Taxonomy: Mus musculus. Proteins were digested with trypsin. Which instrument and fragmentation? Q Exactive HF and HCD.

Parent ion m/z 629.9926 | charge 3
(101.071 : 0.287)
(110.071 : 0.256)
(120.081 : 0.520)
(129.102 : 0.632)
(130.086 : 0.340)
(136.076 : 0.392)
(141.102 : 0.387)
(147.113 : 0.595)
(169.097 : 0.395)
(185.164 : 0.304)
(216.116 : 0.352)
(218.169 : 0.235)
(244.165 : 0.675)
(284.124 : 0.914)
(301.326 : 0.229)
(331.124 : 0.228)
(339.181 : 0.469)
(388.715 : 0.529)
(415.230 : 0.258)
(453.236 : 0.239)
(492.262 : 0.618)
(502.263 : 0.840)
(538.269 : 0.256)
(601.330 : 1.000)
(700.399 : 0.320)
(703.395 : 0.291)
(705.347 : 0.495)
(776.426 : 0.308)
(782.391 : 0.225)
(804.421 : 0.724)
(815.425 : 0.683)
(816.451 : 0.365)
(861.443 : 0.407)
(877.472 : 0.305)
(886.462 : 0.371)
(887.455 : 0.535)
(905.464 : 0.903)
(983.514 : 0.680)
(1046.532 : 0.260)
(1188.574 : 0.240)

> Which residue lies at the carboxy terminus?
The residue is lysine (K).

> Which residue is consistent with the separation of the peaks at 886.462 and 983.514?
That is a gap of 97.052, so it matches proline (P) (residue mass 97.053).

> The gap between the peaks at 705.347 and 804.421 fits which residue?
It works out to 99.074, which fits valine (V) (residue mass 99.068).

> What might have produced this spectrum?
LGCRQFVTPADVVSGNPK 0.90

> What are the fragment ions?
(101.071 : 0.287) imm(Q)
(110.071 : 0.256) none
(120.081 : 0.520) imm(F)
(129.102 : 0.632) y1-H2O
(130.086 : 0.340) y1-NH3
(136.076 : 0.392) none
(141.102 : 0.387) PA-CO internal
(147.113 : 0.595) y1
(169.097 : 0.395) PA internal
(185.164 : 0.304) none
(216.116 : 0.352) none
(218.169 : 0.235) none
(244.165 : 0.675) y2
(284.124 : 0.914) PAD internal
(301.326 : 0.229) none
(331.124 : 0.228) none
(339.181 : 0.469) none
(388.715 : 0.529) none
(415.230 : 0.258) y4
(453.236 : 0.239) b8++
(492.262 : 0.618) y10++
(502.263 : 0.840) y5
(538.269 : 0.256) none
(601.330 : 1.000) y6
(700.399 : 0.320) y7
(703.395 : 0.291) none
(705.347 : 0.495) b6
(776.426 : 0.308) a7
(782.391 : 0.225) none
(804.421 : 0.724) b7
(815.425 : 0.683) y8
(816.451 : 0.365) none
(861.443 : 0.407) none
(877.472 : 0.305) a8
(886.462 : 0.371) y9
(887.455 : 0.535) b8-H2O
(905.464 : 0.903) b8
(983.514 : 0.680) y10
(1046.532 : 0.260) none
(1188.574 : 0.240) b11

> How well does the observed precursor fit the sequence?
Compared with the calculated m/z (629.9964), the error amounts to -6.0 ppm.